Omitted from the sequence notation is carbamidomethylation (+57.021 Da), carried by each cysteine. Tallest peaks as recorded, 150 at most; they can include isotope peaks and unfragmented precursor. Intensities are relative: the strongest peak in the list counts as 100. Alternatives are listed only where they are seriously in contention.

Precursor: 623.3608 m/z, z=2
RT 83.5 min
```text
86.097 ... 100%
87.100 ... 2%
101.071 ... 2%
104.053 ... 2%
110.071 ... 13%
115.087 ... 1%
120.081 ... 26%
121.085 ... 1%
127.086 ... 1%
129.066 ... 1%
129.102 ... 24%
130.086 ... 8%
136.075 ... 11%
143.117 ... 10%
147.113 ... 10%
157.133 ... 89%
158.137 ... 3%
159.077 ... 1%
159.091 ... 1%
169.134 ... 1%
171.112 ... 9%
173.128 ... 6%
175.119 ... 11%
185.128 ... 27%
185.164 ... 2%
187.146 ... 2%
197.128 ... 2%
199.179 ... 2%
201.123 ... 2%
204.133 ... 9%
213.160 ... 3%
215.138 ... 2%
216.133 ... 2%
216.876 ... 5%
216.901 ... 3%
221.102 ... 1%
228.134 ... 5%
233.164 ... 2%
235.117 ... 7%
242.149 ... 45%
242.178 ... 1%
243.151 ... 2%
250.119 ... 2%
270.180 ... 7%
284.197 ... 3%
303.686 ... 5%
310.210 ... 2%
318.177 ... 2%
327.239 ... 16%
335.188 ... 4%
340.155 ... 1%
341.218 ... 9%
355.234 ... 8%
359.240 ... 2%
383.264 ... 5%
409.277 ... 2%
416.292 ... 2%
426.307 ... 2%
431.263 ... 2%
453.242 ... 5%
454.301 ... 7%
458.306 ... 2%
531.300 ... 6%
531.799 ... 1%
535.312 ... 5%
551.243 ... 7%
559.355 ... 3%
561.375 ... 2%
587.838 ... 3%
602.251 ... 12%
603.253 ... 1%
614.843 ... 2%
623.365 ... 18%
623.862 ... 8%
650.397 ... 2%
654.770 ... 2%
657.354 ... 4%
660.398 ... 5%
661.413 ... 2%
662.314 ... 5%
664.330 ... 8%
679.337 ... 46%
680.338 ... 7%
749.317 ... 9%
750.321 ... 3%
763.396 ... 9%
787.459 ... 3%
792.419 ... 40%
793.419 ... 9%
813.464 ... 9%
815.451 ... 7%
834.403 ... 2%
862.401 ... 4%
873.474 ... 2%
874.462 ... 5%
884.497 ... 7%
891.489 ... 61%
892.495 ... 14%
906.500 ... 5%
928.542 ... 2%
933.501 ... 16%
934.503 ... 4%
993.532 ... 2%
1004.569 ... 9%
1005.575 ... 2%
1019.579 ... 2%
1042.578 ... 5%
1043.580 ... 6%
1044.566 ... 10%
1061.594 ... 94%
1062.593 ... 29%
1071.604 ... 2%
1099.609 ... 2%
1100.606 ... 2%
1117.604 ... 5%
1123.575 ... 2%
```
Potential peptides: {"AIGLVIPELNGK and a sodium ion in place of a proton (+21.982 Da), position not fixed by the fragments": "probable, 90%"}
Observed mass: 1244.707 Da
Assigned peaks:
86.097 → Imm-L/I
87.100 → Imm-L/I isotope
129.102 → y1-H2O
130.086 → y1-NH3
143.117 → int(IG-CO)
147.113 → y1
157.133 → a2
158.137 → a2 isotope
171.112 → int(IG)
185.128 → b2
185.164 → int(LV-CO)
204.133 → y2
213.160 → int(LV)
228.134 → int(LN)
242.149 → b3
243.151 → b3 isotope
270.180 → int(GLV)
284.197 → int(IGL)
310.210 → int(VIP)
318.177 → y3
327.239 → a4
355.234 → b4
383.264 → int(IGLV)
426.307 → a5
431.263 → y4
454.301 → b5
531.300 → y10++
531.799 → y10++ isotope
587.838 → y11++
614.843 → parent-NH3++
623.365 → parent++
623.862 → parent++ isotope
662.314 → y6-NH3
679.337 → y6
680.338 → y6 isotope
792.419 → y7
793.419 → y7 isotope
873.474 → y8-H2O
874.462 → y8-NH3
891.489 → y8
892.495 → y8 isotope
928.542 → b9
1004.569 → y9
1005.575 → y9 isotope
1042.578 → b10
1043.580 → y10-H2O
1044.566 → y10-NH3
1061.594 → y10
1062.593 → y10 isotope
1099.609 → b11
1100.606 → b11 isotope

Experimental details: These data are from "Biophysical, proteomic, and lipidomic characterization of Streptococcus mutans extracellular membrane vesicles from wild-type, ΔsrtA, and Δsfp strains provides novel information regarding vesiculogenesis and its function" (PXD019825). The material is from Streptococcus mutans serotype C. Sample conditions: material: cytoplasmic membrane; medium: Terleckyj defined medium; genotype: wild type. Digest: trypsin. Run on Q Exactive HF.